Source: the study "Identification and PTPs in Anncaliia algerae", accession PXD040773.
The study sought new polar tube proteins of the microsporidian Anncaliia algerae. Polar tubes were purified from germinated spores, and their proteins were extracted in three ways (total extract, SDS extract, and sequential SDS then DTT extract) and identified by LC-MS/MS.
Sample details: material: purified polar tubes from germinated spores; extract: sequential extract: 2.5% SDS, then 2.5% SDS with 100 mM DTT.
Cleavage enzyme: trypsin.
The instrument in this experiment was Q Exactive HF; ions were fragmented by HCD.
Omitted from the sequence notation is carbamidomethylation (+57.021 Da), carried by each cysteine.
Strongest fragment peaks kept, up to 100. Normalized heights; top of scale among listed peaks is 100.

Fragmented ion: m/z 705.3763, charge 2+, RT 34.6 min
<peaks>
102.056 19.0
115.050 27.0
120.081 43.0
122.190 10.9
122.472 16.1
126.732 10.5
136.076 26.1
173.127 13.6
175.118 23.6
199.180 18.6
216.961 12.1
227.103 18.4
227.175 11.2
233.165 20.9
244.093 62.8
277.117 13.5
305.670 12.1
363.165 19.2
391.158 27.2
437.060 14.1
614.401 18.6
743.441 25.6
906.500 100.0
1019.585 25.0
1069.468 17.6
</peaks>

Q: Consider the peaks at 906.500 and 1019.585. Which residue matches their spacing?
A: The peaks are 113.085 apart, matching leucine or isoleucine (L/I) with residue mass 113.084.

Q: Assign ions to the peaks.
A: y1 (175.118); y5 (614.401); y6 (743.441); y7 (906.500); y8 (1019.585); b2 (115.050); b3 (244.093); b4 (391.158); a4 (363.165); internal LL-CO (199.180); internal LL (227.175); internal EF (277.117); immonium E (102.056); immonium F (120.081); immonium Y (136.076)

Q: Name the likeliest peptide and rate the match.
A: GGEFIYENVLLR 99%

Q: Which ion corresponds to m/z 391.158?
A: Peak at m/z 391.158, assigned b4: the first 4 residues (GGEF), charge 1+.